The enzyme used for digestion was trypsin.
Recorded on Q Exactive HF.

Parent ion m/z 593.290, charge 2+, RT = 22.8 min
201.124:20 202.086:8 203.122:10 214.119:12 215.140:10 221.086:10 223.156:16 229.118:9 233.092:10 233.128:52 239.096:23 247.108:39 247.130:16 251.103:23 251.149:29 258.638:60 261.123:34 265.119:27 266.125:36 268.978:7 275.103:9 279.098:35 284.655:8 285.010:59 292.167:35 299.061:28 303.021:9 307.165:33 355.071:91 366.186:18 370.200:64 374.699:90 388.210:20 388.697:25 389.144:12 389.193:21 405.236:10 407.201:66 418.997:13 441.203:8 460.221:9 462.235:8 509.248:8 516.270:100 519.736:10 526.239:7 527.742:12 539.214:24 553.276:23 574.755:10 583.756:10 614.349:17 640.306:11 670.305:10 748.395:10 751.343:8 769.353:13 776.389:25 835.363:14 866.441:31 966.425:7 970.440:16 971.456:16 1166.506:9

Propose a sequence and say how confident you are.
HLHQPYYDL (almost certain, 99%)

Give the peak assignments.
247.13 is y2, 670.31 is y5, 251.15 is b2, 388.21 is b3, 516.27 is b4, 258.64 is b4²⁺, 307.17 is b5²⁺, 776.39 is b6, 388.70 is b6²⁺, 527.74 is b8²⁺, 229.12 is y2-H2O, 370.20 is b3-H2O, 223.16 is a2, 748.40 is a6, 526.24 is HQPY internal, 539.21 is PYYD internal

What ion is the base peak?
The ion b4 accounts for m/z 516.270: the first 4 residues (HLHQ), charge 1+.

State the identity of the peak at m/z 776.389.
m/z 776.389, ion b6, the first 6 residues (HLHQPY), charge 1+.